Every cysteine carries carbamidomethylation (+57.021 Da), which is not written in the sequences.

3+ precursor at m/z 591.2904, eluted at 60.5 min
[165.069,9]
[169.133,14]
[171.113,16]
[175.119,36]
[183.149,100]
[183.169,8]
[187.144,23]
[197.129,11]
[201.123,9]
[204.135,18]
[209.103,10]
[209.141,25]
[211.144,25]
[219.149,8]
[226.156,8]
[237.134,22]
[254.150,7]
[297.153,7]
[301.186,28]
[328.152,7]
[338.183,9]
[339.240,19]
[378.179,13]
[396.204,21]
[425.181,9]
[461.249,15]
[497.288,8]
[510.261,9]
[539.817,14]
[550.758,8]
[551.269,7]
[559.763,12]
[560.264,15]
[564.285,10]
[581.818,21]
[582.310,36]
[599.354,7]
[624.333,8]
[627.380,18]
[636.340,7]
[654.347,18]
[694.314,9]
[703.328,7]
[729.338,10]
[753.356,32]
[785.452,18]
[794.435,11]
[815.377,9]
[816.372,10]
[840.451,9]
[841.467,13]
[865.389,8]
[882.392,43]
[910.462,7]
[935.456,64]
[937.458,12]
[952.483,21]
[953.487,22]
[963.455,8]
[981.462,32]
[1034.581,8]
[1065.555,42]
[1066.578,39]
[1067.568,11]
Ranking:
- GITIN(-17.03)TAHVEYETANR, 0.70
Neutral mass: 1770.849 Da
Matched peaks: 171.113 (b2+), 175.119 (y1+), 254.150 (b3-H2O+), 396.204 (b8++), 461.249 (y4+), 510.261 (b10++), 550.758 (y9-H2O++), 559.763 (y9++), 560.264 (y9++ isotope), 636.340 (b7-H2O+), 654.347 (b7+), 694.314 (y12++), 753.356 (y6+), 882.392 (y7+), 963.455 (y8-H2O+), 981.462 (y8+)

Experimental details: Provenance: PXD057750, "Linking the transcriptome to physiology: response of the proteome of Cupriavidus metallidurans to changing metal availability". The sample was prepared from Cupriavidus metallidurans CH34. Sample conditions: medium: Tris-buffered mineral salt medium with sodium gluconate. Protein cleavage by trypsin. Recorded with HCD fragmentation (instrument: Orbitrap Exploris 480).